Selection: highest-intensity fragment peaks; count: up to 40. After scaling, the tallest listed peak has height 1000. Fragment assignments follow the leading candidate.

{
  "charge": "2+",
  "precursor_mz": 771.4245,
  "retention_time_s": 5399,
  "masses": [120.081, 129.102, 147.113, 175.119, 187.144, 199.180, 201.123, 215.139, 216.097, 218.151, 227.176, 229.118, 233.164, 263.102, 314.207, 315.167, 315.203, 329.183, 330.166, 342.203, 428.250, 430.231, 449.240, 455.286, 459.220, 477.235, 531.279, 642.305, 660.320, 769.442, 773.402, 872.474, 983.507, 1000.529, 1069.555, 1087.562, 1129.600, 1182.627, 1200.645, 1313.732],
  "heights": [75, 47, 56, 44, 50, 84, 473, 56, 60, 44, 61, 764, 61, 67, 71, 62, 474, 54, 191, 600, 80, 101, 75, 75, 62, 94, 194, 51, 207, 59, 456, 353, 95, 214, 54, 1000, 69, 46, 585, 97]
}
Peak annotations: 147.113 [y1 +K], 218.151 [y2 +A], 315.203 [y3 +P], 430.231 [y4 +D], 531.279 [y5 +T], 660.320 [y6 +E], 773.402 [y7 +I], 872.474 [y8 +V], 1000.529 [y9 +Q], 1087.562 [y10 +S], 1200.645 [y11 +L], 1313.732 [y12 +L], 229.118 [b2 +DL], 342.203 [b3 +L], 455.286 [b4 +L], 769.442 [b7 +SQV], 129.102 [y1-H2O], 642.305 [y6-H2O], 983.507 [y9-NH3], 1069.555 [y10-H2O], 1182.627 [y11-H2O], 201.123 [a2], 314.207 [a3], 199.180 [int. LL-CO], 216.097 [int. SQ], 227.176 [int. LL], 315.167 [int. SQV], 329.183 [int. LSQ], 428.250 [int. LSQV]
Putative IDs:
1. DLLLSQVIETDPAK, probability 99%
PTMs: none; Elemental formula: C68H116N16O24; Theoretical neutral mass: 1540.8348 Da; Precursor error: -0.3 ppm; Matched intensity: 89%; Bonds covered: 12 of 13; Measured neutral mass: 1540.834 Da

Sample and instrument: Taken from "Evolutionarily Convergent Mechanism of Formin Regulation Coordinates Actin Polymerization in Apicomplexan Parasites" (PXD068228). Sample from Toxoplasma gondii ME49. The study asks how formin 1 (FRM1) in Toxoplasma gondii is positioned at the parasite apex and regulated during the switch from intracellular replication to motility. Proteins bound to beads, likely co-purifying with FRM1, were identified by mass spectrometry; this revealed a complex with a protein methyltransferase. Recorded for this sample: strain: ME49; extract: in-gel tryptic digest. The digest was prepared with trypsin. The instrument was Orbitrap Eclipse.